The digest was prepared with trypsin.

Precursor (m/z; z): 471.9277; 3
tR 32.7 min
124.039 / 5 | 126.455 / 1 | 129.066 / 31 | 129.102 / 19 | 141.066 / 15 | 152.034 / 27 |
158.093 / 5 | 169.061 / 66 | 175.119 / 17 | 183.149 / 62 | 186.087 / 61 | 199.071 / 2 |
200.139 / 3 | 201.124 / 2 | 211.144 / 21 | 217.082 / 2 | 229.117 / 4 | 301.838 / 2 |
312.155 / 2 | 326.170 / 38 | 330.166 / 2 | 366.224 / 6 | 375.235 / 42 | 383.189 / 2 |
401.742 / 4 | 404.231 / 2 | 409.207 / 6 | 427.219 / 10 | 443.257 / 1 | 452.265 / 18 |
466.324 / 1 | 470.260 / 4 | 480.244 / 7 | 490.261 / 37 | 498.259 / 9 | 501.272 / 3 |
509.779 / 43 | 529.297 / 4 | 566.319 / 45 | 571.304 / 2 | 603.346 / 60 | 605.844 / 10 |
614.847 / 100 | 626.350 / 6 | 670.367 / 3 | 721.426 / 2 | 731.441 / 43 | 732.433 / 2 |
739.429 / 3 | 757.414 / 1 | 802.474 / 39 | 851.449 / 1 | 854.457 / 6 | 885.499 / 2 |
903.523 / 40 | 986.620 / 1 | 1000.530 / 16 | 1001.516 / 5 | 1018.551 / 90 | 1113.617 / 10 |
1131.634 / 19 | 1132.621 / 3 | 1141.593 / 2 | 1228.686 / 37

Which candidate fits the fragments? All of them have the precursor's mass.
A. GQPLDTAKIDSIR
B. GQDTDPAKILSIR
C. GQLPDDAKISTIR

A
A count of matched b and y ions gives 17 for A, 5 for B and 8 for C.

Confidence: 99%
Identified fragments:
| m/z | ion |
|---|---|
| 158.093 | a_2 |
| 169.061 | b_2-NH3 |
| 175.119 | y_1 |
| 183.149 | int PL-CO |
| 186.087 | b_2 |
| 199.071 | int DT-H2O |
| 200.139 | int AK |
| 201.124 | int SI |
| 211.144 | int PL |
| 217.082 | int DT |
| 229.117 | int LD |
| 312.155 | int LDT-H2O |
| 326.170 | int PLD |
| 330.166 | int LDT |
| 366.224 | y_6^2 |
| 375.235 | y_3 |
| 401.742 | y_7^2 |
| 427.219 | int PLDT |
| 443.257 | y_8-H2O^2 |
| 452.265 | y_8^2 |
| 490.261 | y_4 |
| 498.259 | int PLDTA |
| 509.779 | y_9^2 |
| 566.319 | y_10^2 |
| 603.346 | y_5 |
| 605.844 | y_11-H2O^2 |
| 614.847 | y_11^2 |
| 626.350 | int PLDTAK |
| 670.367 | y_12-NH3^2 |
| 731.441 | y_6 |
| 802.474 | y_7 |
| 903.523 | y_8 |
| 1001.516 | y_9-NH3 |
| 1018.551 | y_9 |
| 1113.617 | y_10-H2O |
| 1131.634 | y_10 |
| 1228.686 | y_11 |